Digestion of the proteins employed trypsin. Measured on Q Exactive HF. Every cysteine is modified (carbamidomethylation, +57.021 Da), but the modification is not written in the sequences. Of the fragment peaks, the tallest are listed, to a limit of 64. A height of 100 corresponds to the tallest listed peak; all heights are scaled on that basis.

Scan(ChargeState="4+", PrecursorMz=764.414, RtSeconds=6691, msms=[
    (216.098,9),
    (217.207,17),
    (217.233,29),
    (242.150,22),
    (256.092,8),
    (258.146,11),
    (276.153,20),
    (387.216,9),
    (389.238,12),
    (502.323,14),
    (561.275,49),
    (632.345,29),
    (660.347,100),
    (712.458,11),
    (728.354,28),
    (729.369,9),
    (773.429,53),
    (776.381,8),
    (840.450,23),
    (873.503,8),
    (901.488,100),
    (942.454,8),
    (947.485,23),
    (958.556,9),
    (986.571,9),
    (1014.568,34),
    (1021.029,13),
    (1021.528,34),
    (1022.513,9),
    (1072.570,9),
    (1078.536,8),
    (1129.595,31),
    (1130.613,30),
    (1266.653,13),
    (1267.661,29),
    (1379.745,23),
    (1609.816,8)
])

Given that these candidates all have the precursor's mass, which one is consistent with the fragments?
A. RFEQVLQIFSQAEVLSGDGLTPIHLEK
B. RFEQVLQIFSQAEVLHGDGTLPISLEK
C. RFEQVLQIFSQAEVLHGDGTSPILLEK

C

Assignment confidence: confident, 99%
Ions assigned:
- int. SQ, 216.098
- int. LQ, 242.150
- y2-H2O, 258.146
- y2, 276.153
- b6^2, 387.216
- y3, 389.238
- y4, 502.323
- b4, 561.275
- a5, 632.345
- b5, 660.347
- y6, 712.458
- b6, 773.429
- b7, 901.488
- y18^2, 947.485
- a8, 986.571
- b8, 1014.568
- y19^2, 1021.029
- y10, 1072.570
- y11, 1129.595
- y12, 1266.653
- y13, 1379.745